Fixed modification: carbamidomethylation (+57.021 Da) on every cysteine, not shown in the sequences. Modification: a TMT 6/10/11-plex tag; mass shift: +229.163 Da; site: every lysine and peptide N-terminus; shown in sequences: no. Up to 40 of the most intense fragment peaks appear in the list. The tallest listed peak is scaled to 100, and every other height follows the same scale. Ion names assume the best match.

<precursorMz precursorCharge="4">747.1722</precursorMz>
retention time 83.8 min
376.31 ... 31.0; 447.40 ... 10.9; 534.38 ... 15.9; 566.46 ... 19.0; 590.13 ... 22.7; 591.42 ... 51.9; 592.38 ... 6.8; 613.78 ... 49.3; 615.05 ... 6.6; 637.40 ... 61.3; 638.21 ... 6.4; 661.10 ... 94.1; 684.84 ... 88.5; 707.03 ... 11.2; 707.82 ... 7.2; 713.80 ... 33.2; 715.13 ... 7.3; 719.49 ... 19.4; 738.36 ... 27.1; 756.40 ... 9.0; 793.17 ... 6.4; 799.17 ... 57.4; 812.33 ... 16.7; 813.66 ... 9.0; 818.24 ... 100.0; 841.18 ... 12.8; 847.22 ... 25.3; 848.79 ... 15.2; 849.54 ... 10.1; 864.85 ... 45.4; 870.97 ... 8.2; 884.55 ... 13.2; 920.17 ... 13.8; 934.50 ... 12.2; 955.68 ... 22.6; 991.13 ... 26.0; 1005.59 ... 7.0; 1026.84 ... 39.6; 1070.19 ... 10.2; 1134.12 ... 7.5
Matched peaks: y1 at 376.31, y2 at 447.40, y3 at 534.38, y4 at 591.42, y5 at 719.49, y7 at 934.50, y8 at 1005.59, b9 2+ at 707.03, b12 2+ at 813.66, b14 2+ at 884.55, b15 2+ at 920.17, b16 2+ at 955.68, b17 2+ at 991.13, b18 2+ at 1026.84, b19 2+ at 1070.19, y4 13C at 592.38
Possible identities: {"DKLAQQQAAAAAAAAAAASQQGSAK": "secure"}
Modified residues: only the fixed ones
Calculated mass: 2984.6612 Da
Intensity explained: 29%
Bonds covered: 13 of 24
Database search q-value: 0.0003
From protein: F-box-like/WD repeat-containing protein TBL1XR1 (TBL1XR1, Q9BZK7)
Protein positions: 101-125
Organism: Homo sapiens
Measured neutral mass: 2984.660 Da
Residues whose order the peaks leave open: D1-A9

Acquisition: The sample is from Homo sapiens. Sample conditions: fraction: 17. Digestion was done with trypsin. The spectra come from Orbitrap Fusion Lumos, and fragmentation was by CID. Low-resolution MS/MS; allow 0.5 m/z on fragment masses.